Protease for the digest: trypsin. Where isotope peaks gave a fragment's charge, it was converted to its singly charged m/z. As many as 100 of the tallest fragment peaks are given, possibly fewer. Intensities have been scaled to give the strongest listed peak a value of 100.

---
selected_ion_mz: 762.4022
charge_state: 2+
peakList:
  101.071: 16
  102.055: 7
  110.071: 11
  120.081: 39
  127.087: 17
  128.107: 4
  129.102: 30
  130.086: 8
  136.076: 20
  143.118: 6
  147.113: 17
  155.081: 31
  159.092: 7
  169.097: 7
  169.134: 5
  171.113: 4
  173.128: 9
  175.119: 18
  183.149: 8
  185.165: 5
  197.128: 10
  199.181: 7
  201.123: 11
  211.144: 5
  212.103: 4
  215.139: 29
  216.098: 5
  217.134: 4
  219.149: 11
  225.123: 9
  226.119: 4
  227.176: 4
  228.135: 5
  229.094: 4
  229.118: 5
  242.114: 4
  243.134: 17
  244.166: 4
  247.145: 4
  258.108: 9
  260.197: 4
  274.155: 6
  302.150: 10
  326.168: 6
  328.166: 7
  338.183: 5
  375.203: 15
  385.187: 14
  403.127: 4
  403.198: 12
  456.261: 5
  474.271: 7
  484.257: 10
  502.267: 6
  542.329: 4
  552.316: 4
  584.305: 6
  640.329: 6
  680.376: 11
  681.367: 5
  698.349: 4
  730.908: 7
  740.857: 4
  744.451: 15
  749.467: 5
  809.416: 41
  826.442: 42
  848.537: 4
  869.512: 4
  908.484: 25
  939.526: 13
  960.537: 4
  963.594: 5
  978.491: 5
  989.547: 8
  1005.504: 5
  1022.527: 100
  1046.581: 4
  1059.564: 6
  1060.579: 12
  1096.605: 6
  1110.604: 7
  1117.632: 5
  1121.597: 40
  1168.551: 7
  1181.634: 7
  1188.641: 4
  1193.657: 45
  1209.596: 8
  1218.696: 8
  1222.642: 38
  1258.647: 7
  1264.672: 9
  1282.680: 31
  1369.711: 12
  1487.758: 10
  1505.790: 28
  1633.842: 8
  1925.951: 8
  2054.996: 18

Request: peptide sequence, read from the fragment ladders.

Precursor at m/z 762.4022 and 2+, hence neutral mass 1522.790 Da.

Here is the y series, read from the C-terminus and starting from water plus a proton (19.018):
y1 175.119: +156.101 = R
y2 338.183: +163.064 = Y
y4 552.316: +214.133 = a gap, perhaps L/I + T
y5 680.376: +128.060 = Q
y6 809.416: +129.040 = E
y7 908.484: +99.068 = V
y8 1022.527: +114.043 = N
y9 1121.597: +99.070 = V
y10 1222.642: +101.045 = T
y11 1369.711: +147.069 = F
From the last y ion to the intact peptide (MH+): 154.09 = a gap, perhaps G + P

Reading from the N-terminal end, the b series starts at a proton (1.007):
b2 155.081: +154.074 = a gap, perhaps G + P
b3 302.150: +147.069 = F
b4 403.198: +101.048 = T
b5 502.267: +99.069 = V

So far the sequence reads {154.074}FTVNVEQ{214.133}YR, with masses in place of the unread parts.

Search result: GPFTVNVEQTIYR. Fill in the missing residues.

154.074 Da is GP, whose residues add up to 154.074.
214.133 Da is TI, whose residues add up to 214.132.
Its calculated mass is 1522.778 Da, and the precursor gives 1522.790.

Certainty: 90%
Explained peaks:
mz,ion
175.119,y1
338.183,y2
552.316,y4
680.376,y5
809.416,y6
908.484,y7
1022.527,y8
1121.597,y9
1222.642,y10
1369.711,y11
155.081,b2
302.150,b3
403.198,b4
502.267,b5
1005.504,y8-NH3
385.187,b4-H2O
484.257,b5-H2O
698.349,b7-NH3
127.087,a2
274.155,a3
375.203,a4
474.271,a5
101.071,imm(Q)
102.055,imm(E)
120.081,imm(F)
136.076,imm(Y)